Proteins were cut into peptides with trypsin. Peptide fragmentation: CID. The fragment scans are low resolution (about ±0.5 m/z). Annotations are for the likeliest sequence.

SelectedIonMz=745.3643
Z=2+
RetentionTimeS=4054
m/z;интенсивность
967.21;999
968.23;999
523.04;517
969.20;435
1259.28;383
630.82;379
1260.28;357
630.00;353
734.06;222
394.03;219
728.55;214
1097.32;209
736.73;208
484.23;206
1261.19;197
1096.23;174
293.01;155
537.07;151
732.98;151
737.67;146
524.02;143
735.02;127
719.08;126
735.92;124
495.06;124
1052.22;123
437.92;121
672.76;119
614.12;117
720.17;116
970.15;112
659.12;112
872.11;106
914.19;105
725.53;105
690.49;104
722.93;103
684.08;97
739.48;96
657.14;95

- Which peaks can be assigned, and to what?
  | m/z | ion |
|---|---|
| 293.01 | y2-NH3 |
| 394.03 | b3 |
| 437.92 | y3 |
| 484.23 | y7^2+ |
| 495.06 | a4 |
| 523.04 | b4 |
| 524.02 | b4 M+1 |
| 537.07 | y4 |
| 630.00 | y9^2+ |
| 684.08 | y5 |
| 967.21 | y7 |
| 1052.22 | b8 |
| 1096.23 | y8 |
| 1259.28 | y9 |
| 1260.28 | y9 M+1 |

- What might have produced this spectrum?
    VMYEPWFVQYK, probability 99%

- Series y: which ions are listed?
  y3, y4, y5, y7, y8 and y9.

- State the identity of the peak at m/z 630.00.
  Identity of m/z 630.00: y9^2+ - the last 9 residues (YEPWFVQYK), charge 2+.

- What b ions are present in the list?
  b3, b4 and b8.

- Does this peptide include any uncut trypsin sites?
  Zero.